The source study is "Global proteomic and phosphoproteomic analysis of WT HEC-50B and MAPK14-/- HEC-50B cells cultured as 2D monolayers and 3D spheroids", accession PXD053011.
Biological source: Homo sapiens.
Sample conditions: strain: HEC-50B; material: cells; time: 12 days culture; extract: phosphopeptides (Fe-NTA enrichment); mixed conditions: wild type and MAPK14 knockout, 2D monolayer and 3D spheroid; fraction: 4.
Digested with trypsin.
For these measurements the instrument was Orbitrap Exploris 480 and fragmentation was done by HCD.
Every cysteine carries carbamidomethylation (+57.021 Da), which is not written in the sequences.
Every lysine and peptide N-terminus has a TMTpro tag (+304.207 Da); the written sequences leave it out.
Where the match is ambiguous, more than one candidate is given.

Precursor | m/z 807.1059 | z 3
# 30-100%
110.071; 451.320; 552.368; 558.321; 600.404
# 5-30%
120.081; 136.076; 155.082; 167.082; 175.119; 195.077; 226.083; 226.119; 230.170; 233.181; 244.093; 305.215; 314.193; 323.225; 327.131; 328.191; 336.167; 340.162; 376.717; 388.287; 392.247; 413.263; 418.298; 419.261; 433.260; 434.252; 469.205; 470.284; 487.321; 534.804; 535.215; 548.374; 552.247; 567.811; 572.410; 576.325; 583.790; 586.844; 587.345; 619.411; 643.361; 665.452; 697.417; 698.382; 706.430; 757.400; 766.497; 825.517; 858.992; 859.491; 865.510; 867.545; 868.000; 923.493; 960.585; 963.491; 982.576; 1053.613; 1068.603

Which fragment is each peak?
- y1 +K, 451.32
- y2 +T, 552.37
- y3 +L, 665.45
- y4 +T, 766.50
- y5 +T, 867.55
- y6 +D, 982.58
- y7 +A, 1053.61
- b1 +L, 418.30
- b3 +S[+79.9663]L, 698.38
- b5 +PQ, 923.49
- b2-H3PO4, 487.32
- b3-H3PO4, 600.40
- b5-H3PO4, 825.52
- b7-H3PO4, 1068.60
- PQN internal, 340.16
- PQNE internal, 469.21
- whole tag, 305.22

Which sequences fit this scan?
LS[+79.9663]LPQNETVADTTLTK
How sure: near certain, 99%

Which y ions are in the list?
y1, y2, y3, y4, y5, y6 and y7.

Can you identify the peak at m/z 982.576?
Assignment for m/z 982.576: y6, i.e. the last 6 residues (DTTLTK), charge 1+.